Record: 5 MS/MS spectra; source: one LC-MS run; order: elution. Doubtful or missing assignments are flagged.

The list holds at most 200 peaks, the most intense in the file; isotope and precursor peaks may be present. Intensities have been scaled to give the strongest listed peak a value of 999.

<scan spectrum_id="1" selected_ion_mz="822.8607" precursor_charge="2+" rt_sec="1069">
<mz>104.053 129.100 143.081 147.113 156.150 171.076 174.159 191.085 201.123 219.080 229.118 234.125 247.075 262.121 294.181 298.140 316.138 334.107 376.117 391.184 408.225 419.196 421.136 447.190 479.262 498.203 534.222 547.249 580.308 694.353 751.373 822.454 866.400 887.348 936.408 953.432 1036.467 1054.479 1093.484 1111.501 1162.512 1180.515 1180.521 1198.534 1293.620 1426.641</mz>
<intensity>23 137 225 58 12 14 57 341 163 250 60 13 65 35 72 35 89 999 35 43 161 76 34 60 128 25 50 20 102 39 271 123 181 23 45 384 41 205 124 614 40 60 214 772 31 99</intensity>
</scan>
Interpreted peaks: y1 +K = 147.113, y2 +F = 294.181, y3 +N = 408.225, y4 +A = 479.262, y5 +T = 580.308, y6 +N = 694.353, y7 +G = 751.373, y8 +D = 866.400, y9 +S = 953.432, y10 +T = 1054.479, y11 +G = 1111.501, y12 +S = 1198.534, y14 +DL = 1426.641, b2 +SM = 219.080, b3 +D = 334.107, b4 +L = 447.190, b5 +S = 534.222, y9-NH3 = 936.408, y10-H2O = 1036.467, y11-H2O = 1093.484, y11-H2O^2 = 547.249, y12-H2O = 1180.521, a2 = 191.085, a4 = 419.196, int LS = 201.123, int DL = 229.118, int MD = 247.075, imm(M) = 104.053
Best hit: SMDLSGTSDGNTANFK
Confidence: 99%
Alternative assignments: none found
PTMs: none
Theoretical neutral mass: 1643.7097 Da
Bonds covered: 14 of 15
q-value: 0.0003
Order not shown by the fragments: S1-M2

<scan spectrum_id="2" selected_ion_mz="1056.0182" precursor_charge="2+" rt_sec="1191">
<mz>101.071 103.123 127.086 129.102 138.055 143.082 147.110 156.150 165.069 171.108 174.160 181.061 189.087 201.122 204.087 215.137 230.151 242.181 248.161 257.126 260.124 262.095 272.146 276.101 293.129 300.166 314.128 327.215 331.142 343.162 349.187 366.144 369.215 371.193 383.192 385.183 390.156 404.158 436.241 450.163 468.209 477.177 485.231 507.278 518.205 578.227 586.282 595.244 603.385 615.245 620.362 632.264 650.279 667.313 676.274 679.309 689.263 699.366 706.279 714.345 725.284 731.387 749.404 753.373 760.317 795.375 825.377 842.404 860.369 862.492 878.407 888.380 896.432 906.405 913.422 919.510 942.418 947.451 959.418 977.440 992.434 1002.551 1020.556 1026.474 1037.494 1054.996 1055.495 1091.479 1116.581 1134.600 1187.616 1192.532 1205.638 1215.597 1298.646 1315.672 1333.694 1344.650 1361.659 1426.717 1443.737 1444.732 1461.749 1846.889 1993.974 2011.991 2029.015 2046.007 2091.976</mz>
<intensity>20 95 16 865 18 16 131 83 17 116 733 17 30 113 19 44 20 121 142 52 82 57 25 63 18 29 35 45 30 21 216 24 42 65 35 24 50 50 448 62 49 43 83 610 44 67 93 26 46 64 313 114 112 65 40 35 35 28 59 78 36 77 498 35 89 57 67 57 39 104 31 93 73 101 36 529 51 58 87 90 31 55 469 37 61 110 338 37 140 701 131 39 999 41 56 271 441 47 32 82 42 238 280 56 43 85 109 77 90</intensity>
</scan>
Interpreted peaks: y1 +K = 147.110, y2 +T = 248.161, y4 +ST = 436.241, y5 +A = 507.278, y6 +I = 620.362, y7 +E = 749.404, y8 +I = 862.492, y9 +G = 919.510, y10 +T = 1020.556, y11 +N = 1134.600, y12 +A = 1205.638, y13 +Q = 1333.694, y14 +Q = 1461.749, y14^2 = 731.387, b2 +SL = 201.122, b6 = 650.279, b8 +QQ = 906.405, b9 +A = 977.440, b10 +N = 1091.479, b11 +T = 1192.532, y1-H2O = 129.102, y2-H2O = 230.151, y10-H2O = 1002.551, y11-H2O = 1116.581, y12-H2O = 1187.616, y13-H2O = 1315.672, y14-H2O = 1443.737, y14-NH3 = 1444.732, y17-H2O^2 = 896.432, y18-NH3^2 = 947.451, b4-H2O = 371.193, b5-H2O = 485.231, b6-CH4SO = 586.282, b6-H2O = 632.264, b7-CH4SO = 714.345, b8-CH4SO = 842.404, b8-H2O = 888.380, b9-H2O = 959.418, a8 = 878.407, int TS = 189.087, int LT = 215.137, int QQ = 257.126, int AST = 260.124, int M[+15.9949]Q = 276.101, int M[+15.9949]QQ = 404.158, int TSNM[+15.9949] = 450.163, int SNM[+15.9949]Q = 477.177, int NM[+15.9949]QQ = 518.205, imm(Q) = 101.071
Best hit: SLTSNM[+15.9949]QQANTGIEIASTTK
Confidence: 99%
Alternative assignments: none found
PTMs: oxidation on M6
Theoretical neutral mass: 2110.0212 Da
Bonds covered: 14 of 19
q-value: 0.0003
Order not shown by the fragments: S1-L2, T3-M6, S17-T18

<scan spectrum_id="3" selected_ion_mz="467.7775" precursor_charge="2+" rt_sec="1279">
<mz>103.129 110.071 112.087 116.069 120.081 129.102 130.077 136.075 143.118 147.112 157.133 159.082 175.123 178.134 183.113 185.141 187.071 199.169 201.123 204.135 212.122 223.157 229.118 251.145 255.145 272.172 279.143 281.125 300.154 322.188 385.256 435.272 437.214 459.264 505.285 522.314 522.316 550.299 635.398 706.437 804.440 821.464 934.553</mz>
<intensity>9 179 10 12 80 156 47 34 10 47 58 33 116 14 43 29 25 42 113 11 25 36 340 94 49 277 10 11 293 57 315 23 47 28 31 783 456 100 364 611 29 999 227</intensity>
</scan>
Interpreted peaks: y2 +PR = 272.172, y3 +L = 385.256, y4 +H = 522.314, y5 +L = 635.398, y6 +A = 706.437, y7 +D = 821.464, b2 +ID = 229.118, b3 +A = 300.154, b5 +LH = 550.299, y2-NH3 = 255.145, y4-NH3 = 505.285, y7-NH3 = 804.440, a2 = 201.123, precursor-NH3^2 = 459.264, precursor = 934.553, int DA = 187.071, int ALH = 322.188, int ALHL = 435.272, int DALH = 437.214, imm(H) = 110.071, imm(R-NH3) = 112.087
Best hit: IDALHLPR
Confidence: 99%
Alternative assignments: none found
PTMs: none
Theoretical neutral mass: 933.5396 Da
Bonds covered: 6 of 7
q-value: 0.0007
Order not shown by the fragments: P7-R8

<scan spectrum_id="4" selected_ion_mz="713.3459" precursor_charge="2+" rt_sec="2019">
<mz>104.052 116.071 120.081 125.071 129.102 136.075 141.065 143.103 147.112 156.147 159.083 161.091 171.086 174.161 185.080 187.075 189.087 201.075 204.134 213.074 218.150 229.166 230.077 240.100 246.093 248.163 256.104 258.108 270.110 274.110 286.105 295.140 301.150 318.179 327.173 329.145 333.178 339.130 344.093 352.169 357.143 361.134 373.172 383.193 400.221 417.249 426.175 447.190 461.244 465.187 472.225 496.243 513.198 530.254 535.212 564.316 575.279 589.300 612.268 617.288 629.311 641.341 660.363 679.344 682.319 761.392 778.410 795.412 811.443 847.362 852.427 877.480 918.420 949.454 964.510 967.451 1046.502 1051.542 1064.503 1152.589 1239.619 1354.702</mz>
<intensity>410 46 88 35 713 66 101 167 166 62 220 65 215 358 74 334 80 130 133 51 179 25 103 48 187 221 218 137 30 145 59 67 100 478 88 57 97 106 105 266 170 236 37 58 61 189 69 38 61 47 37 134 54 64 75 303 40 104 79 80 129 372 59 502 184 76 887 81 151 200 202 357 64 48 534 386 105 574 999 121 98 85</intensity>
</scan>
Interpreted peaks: y1 +K = 147.112, y2 +G = 204.134, y3 +N = 318.179, y4 +V = 417.249, y5 +F = 564.316, y6 +D = 679.344, y7 +V = 778.410, y8 +V = 877.480, y9 +S = 964.510, y10 +S = 1051.542, y11 +T = 1152.589, y12 +S = 1239.619, b2 +AD = 187.075, y1-H2O = 129.102, y3-NH3 = 301.150, y4-NH3 = 400.221, y7-NH3 = 761.392, b4-H2O = 357.143, imm(F) = 120.081
Best hit: ADSTSSVVDFVNGK
Confidence: 99%
Alternative assignments: none found
PTMs: none
Theoretical neutral mass: 1424.6783 Da
Bonds covered: 12 of 13
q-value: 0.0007
Order not shown by the fragments: A1-D2

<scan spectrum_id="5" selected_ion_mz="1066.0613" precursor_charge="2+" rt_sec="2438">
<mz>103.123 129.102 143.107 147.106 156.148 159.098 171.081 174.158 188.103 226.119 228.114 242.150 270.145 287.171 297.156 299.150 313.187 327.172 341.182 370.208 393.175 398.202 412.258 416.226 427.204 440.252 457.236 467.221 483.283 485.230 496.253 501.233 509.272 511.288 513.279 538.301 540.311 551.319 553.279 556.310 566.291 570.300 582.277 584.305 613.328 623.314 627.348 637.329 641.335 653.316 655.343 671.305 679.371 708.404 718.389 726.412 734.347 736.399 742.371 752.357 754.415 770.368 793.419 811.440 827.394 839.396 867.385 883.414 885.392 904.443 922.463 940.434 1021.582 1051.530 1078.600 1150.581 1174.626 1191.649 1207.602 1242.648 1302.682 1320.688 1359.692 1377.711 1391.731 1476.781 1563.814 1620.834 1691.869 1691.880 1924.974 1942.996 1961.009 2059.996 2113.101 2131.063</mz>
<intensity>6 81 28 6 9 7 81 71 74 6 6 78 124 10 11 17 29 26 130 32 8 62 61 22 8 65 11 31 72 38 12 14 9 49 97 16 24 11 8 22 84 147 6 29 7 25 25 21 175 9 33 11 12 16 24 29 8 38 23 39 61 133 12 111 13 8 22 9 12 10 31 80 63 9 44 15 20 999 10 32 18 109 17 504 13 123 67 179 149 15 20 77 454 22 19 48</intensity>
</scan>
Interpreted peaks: y10 = 1191.649, y11 +E = 1320.688, y12 +G = 1377.711, y13 +V = 1476.781, y15 +SQ = 1691.869, b3 +KPD = 341.182, b4 +V = 440.252, b6 +SQ = 655.343, b7 +V = 754.415, b8 +G = 811.440, b11^2 +EQV = 584.305, y4-NH3 = 501.233, y10-NH3 = 1174.626, y11-H2O = 1302.682, y12-H2O = 1359.692, b5-H2O = 509.272, b6-H2O = 637.329, b7-H2O = 736.399, b8-H2O = 793.419, b9-H2O = 922.463, b11-NH3 = 1150.581, a3 = 313.187, a4 = 412.258, a6 = 627.348, a7 = 726.412
Best hit: KPDVSQVGEQVIVHPVDER
Confidence: 70%
Alternative assignments: none found

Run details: Proteolysis was carried out with trypsin.